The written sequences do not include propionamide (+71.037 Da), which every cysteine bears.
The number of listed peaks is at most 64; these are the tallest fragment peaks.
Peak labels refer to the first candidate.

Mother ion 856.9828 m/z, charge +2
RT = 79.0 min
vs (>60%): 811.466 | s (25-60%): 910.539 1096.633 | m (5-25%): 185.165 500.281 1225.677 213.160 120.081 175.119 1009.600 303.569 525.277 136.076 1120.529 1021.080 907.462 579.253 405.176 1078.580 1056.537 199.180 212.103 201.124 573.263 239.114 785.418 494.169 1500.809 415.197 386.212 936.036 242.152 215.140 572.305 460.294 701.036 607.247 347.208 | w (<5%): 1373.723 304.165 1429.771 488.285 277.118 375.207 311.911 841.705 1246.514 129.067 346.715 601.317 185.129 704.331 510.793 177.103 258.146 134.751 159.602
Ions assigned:
175.119 → y1+
304.165 → y2+
500.281 → y4+
811.466 → y7+
910.539 → y8+
1009.600 → y9+
1096.633 → y10+
1225.677 → y11+
1429.771 → y13+
1500.809 → y14+
213.160 → b2+
488.285 → b5+
785.418 → b8-H2O+
185.165 → a2+
460.294 → a5+
129.067 → int. AG
185.129 → int. LA
215.140 → int. LT
242.152 → int. LAG
277.118 → int. FE
405.176 → int. AGFE
120.081 → Imm-F
Sequence: VLAGFESVVPLTPVER
Conf.: 99%
Modified residues: none
Molecular formula: C79H129N19O23
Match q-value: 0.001
Species: Bos taurus
Order not fixed by the main ion series: V1-L2, G4-F5, P10-T12, P13-V14

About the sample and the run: The sample under study is from Bos taurus. For digestion, trypsin was used. The peptides were measured on Q Exactive HF.